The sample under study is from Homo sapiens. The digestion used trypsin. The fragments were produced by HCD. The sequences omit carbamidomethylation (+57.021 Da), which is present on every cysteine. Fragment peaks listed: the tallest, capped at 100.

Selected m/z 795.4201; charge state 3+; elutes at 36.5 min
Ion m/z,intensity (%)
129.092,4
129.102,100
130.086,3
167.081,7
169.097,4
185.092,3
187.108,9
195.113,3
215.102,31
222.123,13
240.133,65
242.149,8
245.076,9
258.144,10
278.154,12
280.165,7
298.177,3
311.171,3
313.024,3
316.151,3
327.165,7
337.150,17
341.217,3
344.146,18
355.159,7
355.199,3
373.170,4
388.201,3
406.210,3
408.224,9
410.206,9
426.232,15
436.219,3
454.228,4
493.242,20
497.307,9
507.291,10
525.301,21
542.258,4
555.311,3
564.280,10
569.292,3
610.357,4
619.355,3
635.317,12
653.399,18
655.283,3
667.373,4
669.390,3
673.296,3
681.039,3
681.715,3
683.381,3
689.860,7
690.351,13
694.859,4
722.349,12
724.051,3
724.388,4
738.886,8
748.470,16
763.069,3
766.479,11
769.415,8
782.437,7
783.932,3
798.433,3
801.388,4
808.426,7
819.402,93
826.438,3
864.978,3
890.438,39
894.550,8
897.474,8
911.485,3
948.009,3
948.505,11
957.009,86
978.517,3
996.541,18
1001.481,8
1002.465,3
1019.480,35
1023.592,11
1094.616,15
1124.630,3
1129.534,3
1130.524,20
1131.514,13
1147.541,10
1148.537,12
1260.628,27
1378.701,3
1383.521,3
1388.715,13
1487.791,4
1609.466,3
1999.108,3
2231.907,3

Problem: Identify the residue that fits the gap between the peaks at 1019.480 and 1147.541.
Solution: For a gap of 128.061, the match is glutamine (Q), with residue mass 128.059.

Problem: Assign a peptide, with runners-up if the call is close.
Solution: VDEKPSLGAVKLQEAPSAASQMK
Confidence in the match: high

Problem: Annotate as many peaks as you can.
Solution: y(1)-H2O 129.102, y(1)-NH3 130.086, int(PS-H2O) 167.081, int(AP) 169.097, int(PS) 185.092, a(2) 187.108, b(2) 215.102, int(EK-H2O) 240.133, int(LQ) 242.149, int(DE) 245.076, int(EK) 258.144, y(2) 278.154, int(PSL-H2O) 280.165, int(PSL) 298.177, a(3) 316.151, int(APSA) 327.165, int(LGAV) 341.217, b(3) 344.146, int(DEK-H2O) 355.159, int(EKP) 355.199, int(DEK) 373.170, y(3)-H2O 388.201, y(3) 406.210, y(8)²⁺ 410.206, int(PSLGA) 426.232, b(4)-H2O 454.228, y(4) 493.242, int(PSLGAV) 525.301, int(PSAASQ) 542.258, y(5) 564.280, b(5) 569.292, b(12)-H2O²⁺ 610.357, b(12)²⁺ 619.355, y(6) 635.317, y(20)³⁺ 681.039, b(13)²⁺ 683.381, y(13)²⁺ 694.859, y(7) 722.349, y(21)³⁺ 724.051, y(21)³⁺ iso1 724.388, b(7) 769.415, a(8) 798.433, y(8)-H2O 801.388, y(16)²⁺ 808.426, y(8) 819.402, b(8) 826.438, y(17)²⁺ 864.978, y(9) 890.438, b(9) 897.474, y(19)-H2O²⁺ 948.009, y(19)-NH3²⁺ 948.505, y(19)²⁺ 957.009, b(10)-H2O 978.517, b(10) 996.541, y(10)-H2O 1001.481, y(10)-NH3 1002.465, y(10) 1019.480, b(11) 1124.630, y(11)-H2O 1129.534, y(11)-NH3 1130.524, y(11) 1147.541, y(11) iso1 1148.537, y(12) 1260.628, y(13) 1388.715, y(14) 1487.791